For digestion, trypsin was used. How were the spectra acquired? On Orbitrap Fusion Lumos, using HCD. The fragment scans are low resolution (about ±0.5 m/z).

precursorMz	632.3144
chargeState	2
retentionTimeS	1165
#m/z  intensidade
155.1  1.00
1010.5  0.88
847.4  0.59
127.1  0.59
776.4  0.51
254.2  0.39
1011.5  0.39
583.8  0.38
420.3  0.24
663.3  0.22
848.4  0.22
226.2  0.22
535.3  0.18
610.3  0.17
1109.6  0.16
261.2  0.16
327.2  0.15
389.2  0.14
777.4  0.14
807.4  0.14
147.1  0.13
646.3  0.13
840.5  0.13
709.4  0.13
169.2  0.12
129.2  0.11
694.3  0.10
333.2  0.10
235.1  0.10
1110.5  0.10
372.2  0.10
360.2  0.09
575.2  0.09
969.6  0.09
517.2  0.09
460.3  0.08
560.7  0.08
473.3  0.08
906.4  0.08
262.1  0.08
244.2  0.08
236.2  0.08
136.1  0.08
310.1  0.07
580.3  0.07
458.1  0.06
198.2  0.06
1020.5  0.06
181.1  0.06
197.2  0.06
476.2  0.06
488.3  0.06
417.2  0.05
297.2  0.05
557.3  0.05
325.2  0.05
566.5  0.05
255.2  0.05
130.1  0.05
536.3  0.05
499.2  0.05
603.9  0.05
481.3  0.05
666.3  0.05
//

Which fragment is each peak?
147.1 = y1 | 262.1 = y2 | 333.2 = y3 | 420.3 = y4 | 535.3 = y5 | 663.3 = y6 | 776.4 = y7 | 847.4 = y8 | 1010.5 = y9 | 1109.6 = y10 | 603.9 = y11(2+) | 155.1 = b2 | 254.2 = b3 | 417.2 = b4 | 488.3 = b5 | 129.2 = y1-H2O | 244.2 = y2-H2O | 517.2 = y5-H2O | 646.3 = y6-NH3 | 127.1 = a2 | 226.2 = a3 | 389.2 = a4 | 460.3 = a5 | 136.1 = Imm-Y | 536.3 = y5 iso1 | 777.4 = y7 iso1 | 848.4 = y8 iso1 | 1011.5 = y9 iso1 | 1110.5 = y10 iso1

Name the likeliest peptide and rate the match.
GPVYALQDSADK, secure, 99%